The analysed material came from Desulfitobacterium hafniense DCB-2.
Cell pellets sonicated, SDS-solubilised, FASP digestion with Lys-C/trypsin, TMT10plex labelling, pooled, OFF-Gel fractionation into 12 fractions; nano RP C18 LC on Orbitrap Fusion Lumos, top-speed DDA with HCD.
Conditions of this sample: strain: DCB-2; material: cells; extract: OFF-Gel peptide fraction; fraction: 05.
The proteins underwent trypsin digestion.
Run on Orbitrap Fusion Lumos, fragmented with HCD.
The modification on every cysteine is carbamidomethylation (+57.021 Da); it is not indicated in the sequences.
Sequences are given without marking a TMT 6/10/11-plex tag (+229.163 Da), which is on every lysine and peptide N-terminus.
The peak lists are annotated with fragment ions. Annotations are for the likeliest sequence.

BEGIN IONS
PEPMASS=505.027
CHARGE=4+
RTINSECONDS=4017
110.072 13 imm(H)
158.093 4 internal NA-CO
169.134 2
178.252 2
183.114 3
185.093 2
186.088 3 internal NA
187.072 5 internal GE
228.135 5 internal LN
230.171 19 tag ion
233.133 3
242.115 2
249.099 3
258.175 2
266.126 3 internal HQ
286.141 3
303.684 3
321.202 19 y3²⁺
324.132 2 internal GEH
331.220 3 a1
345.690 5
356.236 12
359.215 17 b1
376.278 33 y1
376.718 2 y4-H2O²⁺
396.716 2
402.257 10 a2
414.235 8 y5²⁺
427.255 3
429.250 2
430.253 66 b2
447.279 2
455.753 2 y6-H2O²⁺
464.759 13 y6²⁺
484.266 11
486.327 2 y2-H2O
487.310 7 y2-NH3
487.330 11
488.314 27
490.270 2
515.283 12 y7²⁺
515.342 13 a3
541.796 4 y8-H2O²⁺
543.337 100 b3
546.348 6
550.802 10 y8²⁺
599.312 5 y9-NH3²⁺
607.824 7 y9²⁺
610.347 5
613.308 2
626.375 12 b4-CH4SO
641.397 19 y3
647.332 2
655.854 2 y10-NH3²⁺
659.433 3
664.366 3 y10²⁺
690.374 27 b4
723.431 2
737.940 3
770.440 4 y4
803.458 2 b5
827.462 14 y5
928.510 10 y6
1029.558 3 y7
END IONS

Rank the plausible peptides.
EAIM(ox)LNATTGEHQK, 99%

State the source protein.
Uncharacterized protein (Dhaf_0992, B8FYG5), residues 266 to 279.

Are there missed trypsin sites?
No missed cleavages.

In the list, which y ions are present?
y1, y3, y4, y5, y6, y7, y8, y9 and y10.